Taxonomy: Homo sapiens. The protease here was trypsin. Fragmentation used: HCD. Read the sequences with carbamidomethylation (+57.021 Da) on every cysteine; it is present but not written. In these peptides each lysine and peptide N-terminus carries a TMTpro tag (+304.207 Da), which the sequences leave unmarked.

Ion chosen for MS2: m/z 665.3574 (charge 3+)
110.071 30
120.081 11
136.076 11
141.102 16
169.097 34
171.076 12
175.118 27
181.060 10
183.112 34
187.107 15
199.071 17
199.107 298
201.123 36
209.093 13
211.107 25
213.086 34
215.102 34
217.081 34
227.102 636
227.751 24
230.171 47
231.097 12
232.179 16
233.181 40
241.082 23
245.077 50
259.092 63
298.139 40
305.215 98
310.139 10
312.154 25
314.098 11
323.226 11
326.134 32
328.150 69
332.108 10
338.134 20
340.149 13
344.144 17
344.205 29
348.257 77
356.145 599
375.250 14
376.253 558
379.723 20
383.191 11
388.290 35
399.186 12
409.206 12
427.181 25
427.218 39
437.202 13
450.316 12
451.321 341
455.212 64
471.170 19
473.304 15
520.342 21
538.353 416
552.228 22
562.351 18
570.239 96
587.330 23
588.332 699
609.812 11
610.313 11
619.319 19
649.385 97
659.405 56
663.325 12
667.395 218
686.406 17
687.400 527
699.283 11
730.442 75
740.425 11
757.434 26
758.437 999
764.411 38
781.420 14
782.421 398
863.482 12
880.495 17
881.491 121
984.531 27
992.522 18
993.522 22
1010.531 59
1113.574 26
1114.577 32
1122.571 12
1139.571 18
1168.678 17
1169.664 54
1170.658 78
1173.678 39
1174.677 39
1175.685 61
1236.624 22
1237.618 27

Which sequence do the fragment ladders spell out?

Precursor m/z 665.3574 at 3+ works out to 1993.050 Da neutral mass.

y ladder from the C-terminus, baseline water + proton = 19.018:
y1 451.321: +432.303 = K(+304.21)
y2 538.353: +87.032 = S
y3 667.395: +129.042 = E
y4 782.421: +115.026 = D
y5 881.491: +99.070 = V
y6 1010.531: +129.040 = E
y7 1139.571: +129.040 = E
y8 1236.624: +97.053 = P
Whole peptide (MH+) minus the last y ion: 757.43 = residues left unassigned

b-ion ladder, read starting at the N-terminus, from a single proton (1.007):
b1 376.253: +375.246 = A with the terminal +304.21
b2 473.304: +97.051 = P
b3 588.332: +115.028 = D
b4 687.400: +99.068 = V
b5 758.437: +71.037 = A
b7 984.531: +226.094 = a gap that fits E + P (order open)
b8 1113.574: +129.043 = E

The peptide APDVAPEEVDESK is the match, with a theoretical mass of 1993.050 Da.

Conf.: almost certain, 99%
Interpreted peaks: 141.102 [internal AP-CO], 169.097 [internal AP], 187.107 [internal DV-CO], 199.071 [internal ES-H2O], 199.107 [internal PE-CO], 209.093 [internal PE-H2O], 213.086 [internal PD], 215.102 [internal DV], 217.081 [internal ES], 227.102 [internal PE], 231.097 [internal EE-CO], 241.082 [internal EE-H2O], 245.077 [internal DE], 259.092 [internal EE], 298.139 [internal APE], 305.215 [whole tag], 312.154 [internal PDV], 314.098 [internal DES-H2O], 326.134 [internal EVD-H2O], 332.108 [internal DES], 338.134 [internal PEE-H2O], 344.144 [internal EVD], 348.257 [a1], 356.145 [internal PEE], 376.253 [b1], 383.191 [internal PDVA], 427.181 [internal APEE], 451.321 [y1], 455.212 [internal PEEV], 473.304 [b2], 520.342 [y2-H2O], 538.353 [y2], 570.239 [internal PEEVD], 588.332 [b3], 609.812 [y8-H2O++], 610.313 [y8-H2O++ 13C], 649.385 [y3-H2O], 659.405 [a4], 667.395 [y3], 687.400 [b4], 699.283 [internal PEEVDE], 730.442 [a5], 740.425 [b5-H2O], 758.437 [b5], 764.411 [y4-H2O], 782.421 [y4], 863.482 [y5-H2O], 881.491 [y5], 984.531 [b7], 992.522 [y6-H2O], 993.522 [y6-H2O 13C], 1010.531 [y6], 1113.574 [b8], 1114.577 [b8 13C], 1139.571 [y7], 1236.624 [y8], 1237.618 [y8 13C]